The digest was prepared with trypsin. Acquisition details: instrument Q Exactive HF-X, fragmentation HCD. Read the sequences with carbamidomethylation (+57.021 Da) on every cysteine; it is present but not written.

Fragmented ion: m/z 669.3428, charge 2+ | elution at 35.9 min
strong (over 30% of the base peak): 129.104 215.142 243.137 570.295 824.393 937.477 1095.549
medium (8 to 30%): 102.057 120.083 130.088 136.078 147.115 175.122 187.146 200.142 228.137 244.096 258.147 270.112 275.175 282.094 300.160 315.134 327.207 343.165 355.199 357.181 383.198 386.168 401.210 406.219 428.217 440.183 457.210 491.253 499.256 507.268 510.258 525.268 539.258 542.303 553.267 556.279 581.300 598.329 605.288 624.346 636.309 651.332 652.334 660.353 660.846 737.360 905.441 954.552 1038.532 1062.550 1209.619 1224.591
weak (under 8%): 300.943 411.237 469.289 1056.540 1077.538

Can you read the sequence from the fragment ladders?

The 2+ precursor ion, m/z 669.3428, has neutral mass 1336.671 Da.

In the y series, reading runs from the C-terminus and begins at water plus a proton (19.018):
y1 147.115: +128.097 = K
y2 275.175: +128.060 = Q
y3 406.219: +131.044 = M
y4 507.268: +101.049 = T
y5 636.309: +129.041 = E
y6 737.360: +101.051 = T
y7 824.393: +87.033 = S
y8 937.477: +113.084 = L/I
y9 1038.532: +101.055 = T
y10 1095.549: +57.017 = G
y11 1224.591: +129.042 = E
Last y ion to whole peptide (MH+): 113.09 = L/I

For the b series, read from the N-terminus and start from a proton (1.007):
b2 243.137: +242.130 = maybe E + L/I, or K + N; order not shown
b3 300.160: +57.023 = G
b4 401.210: +101.050 = T

So the match is LEGTISTETMQK, and its mass works out to 1336.654 Da. The steps do not tell L from I, so the letters chosen there are not shown by the ladders.

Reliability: 0.99
Ions assigned:
102.057	imm. E
129.104	y1-H2O
130.088	y1-NH3
147.115	y1
215.142	a2
243.137	b2
258.147	y2-NH3
275.175	y2
300.160	b3
383.198	b4-H2O
401.210	b4
406.219	y3
507.268	y4
636.309	y5
737.360	y6
824.393	y7
937.477	y8
1038.532	y9
1077.538	y10-H2O
1095.549	y10
1224.591	y11